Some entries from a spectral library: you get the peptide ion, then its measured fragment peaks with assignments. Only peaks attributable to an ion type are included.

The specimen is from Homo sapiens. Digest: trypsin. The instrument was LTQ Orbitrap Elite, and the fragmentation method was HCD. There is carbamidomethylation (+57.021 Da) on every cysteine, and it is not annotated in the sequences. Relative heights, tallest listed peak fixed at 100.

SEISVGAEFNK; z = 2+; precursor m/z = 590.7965
120.081	10	imm F
129.066	5	int GA
129.102	18	y1-H2O
130.086	6	y1-NH3
147.113	10	y1
159.112	6	int SV-CO
173.128	5	int IS-CO
183.113	4	int IS-H2O
187.107	5	int SV
189.087	61	a2
201.123	10	int IS
217.082	100	b2
244.129	8	y2-NH3
258.110	9	int GAE
261.156	21	y2
312.155	4	b3-H2O
315.164	5	int SVGA
330.163	9	b3
391.198	4	y3-NH3
399.187	18	b4-H2O
408.224	23	y3
417.198	5	b4
537.267	11	y4
648.304	5	y6-NH3
665.325	66	y6
764.392	24	y7
851.425	69	y8
964.510	19	y9
Confidence: near certain